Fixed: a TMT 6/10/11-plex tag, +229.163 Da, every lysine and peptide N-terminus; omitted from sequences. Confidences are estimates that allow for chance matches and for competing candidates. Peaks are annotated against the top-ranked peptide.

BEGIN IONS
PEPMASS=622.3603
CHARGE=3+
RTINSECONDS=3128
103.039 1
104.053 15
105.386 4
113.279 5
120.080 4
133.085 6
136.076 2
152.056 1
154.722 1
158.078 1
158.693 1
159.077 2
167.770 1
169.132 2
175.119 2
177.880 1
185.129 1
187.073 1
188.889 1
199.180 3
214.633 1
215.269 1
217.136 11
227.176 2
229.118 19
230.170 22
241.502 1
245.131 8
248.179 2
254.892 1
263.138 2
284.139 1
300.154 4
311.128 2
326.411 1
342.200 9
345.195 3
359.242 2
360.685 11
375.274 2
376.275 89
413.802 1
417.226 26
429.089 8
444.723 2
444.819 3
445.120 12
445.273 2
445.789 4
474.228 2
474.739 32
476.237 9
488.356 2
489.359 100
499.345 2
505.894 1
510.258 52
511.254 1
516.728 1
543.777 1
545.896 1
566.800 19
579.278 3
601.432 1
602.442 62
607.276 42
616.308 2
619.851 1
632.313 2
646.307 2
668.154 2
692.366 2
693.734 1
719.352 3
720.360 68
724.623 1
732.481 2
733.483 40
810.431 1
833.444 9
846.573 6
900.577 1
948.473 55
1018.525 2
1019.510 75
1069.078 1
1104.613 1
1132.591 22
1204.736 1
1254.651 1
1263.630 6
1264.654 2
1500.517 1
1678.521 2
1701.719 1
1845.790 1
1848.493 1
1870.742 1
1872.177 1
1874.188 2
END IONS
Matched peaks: 376.28 = y1 +K | 489.36 = y2 +L | 602.44 = y3 +L | 733.48 = y4 +M | 846.57 = y5 +L | 345.20 = b1 +D | 476.24 = b2 +M | 607.28 = b3 +M | 720.36 = b4 +L | 833.44 = b5 +L | 948.47 = b6 +D | 1019.51 = b7 +A | 1132.59 = b8 +L | 1263.63 = b9 +M | 900.58 = y6-NH3 | 579.28 = a3 | 692.37 = a4 | 159.08 = int DA-CO | 185.13 = int AL | 187.07 = int DA | 199.18 = int LL-CO | 217.14 = int ML-CO | 227.18 = int LL | 229.12 = int LD | 245.13 = int ML | 300.15 = int LDA | 342.20 = int LLD | 104.05 = immonium M | 230.17 = tag ion
Possible identities:
#1 DMMLLDALMLLK 0.90
PTMs: only the fixed ones
Precursor error: -2.7 ppm
Explained intensity: 72%
Bonds covered: 11 of 11
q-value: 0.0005
Neutral mass: 1864.059 Da

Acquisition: Cleaved with trypsin. Ions fragmented via HCD.